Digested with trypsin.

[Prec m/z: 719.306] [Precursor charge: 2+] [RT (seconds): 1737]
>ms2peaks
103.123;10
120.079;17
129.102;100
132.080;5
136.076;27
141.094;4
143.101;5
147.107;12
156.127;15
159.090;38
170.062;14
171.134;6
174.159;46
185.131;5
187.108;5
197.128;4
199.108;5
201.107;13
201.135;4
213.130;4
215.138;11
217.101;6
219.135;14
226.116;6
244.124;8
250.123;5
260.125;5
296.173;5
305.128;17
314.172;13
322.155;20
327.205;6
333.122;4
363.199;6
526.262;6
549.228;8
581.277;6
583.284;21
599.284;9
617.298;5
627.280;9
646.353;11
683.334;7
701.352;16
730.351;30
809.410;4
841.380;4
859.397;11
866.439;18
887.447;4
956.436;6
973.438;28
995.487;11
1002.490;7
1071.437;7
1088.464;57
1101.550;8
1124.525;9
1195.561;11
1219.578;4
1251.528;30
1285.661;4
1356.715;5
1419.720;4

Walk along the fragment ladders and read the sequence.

In neutral form, the 2+ precursor at m/z 719.306 has a mass of 1436.597 Da.

The y ladder begins at 19.018 (water plus a proton) and is read from the C-terminus:
y? 363.199: +344.181 = residues not identified by this step
y? 526.262: +163.063 = Y
y? 583.284: +57.022 = G
y? 730.351: +147.067 = F
y? 859.397: +129.046 = E
y? 973.438: +114.041 = N
y? 1088.464: +115.026 = D
y? 1251.528: +163.064 = Y
Interval from the last y ion to the full peptide (MH+): 186.08 = W

What the steps support is WYDNEFGY[gap 344.181]; they leave the rest open.

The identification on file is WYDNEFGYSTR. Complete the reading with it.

STR accounts for the 344.181 gap (calc. 344.181).
Its calculated mass is 1436.600 Da, and the precursor gives 1436.597.

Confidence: very strong
Peak identities: [(120.079, "Imm-F"), (136.076, "Imm-Y"), (159.090, "Imm-W"), (322.155, "a2"), (363.199, "y3"), (526.262, "y4"), (583.284, "y5"), (730.351, "y6"), (841.380, "y7-H2O"), (859.397, "y7"), (973.438, "y8"), (1071.437, "y9-NH3"), (1088.464, "y9"), (1251.528, "y10")]